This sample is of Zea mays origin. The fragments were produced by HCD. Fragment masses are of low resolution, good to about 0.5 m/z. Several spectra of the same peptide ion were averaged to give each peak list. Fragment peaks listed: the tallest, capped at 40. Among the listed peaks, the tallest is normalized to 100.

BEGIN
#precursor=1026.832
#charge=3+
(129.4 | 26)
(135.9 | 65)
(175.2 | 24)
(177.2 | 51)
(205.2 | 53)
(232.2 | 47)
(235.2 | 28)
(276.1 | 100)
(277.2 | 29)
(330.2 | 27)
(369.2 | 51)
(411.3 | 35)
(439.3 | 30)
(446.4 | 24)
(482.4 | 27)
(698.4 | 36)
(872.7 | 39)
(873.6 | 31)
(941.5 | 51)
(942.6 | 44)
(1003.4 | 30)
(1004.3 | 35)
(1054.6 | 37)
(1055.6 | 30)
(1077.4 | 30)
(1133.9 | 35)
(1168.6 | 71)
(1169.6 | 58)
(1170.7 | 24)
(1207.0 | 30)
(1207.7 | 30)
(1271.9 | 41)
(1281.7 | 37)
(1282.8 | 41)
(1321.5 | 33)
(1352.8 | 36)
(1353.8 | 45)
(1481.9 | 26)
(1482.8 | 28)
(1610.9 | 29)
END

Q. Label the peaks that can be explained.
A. 175.2 -> y(1)+, 232.2 -> y(2)+, 369.2 -> y(3)+, 482.4 -> y(4)+, 698.4 -> y(6)+, 941.5 -> y(8)+, 1054.6 -> y(9)+, 1168.6 -> y(10)+, 1281.7 -> y(11)+, 1352.8 -> y(12)+, 1481.9 -> y(13)+, 1207.0 -> y(21)++, 205.2 -> b(2)+, 276.1 -> b(3)+, 439.3 -> b(4)+, 177.2 -> a(2)+, 411.3 -> a(4)+, 1055.6 -> y(9)+ 13C, 1169.6 -> y(10)+ 13C, 1482.8 -> y(13)+ 13C

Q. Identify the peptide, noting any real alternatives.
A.
1. GFAYVEFLEQEGVQEALNLNESELHGR [firm]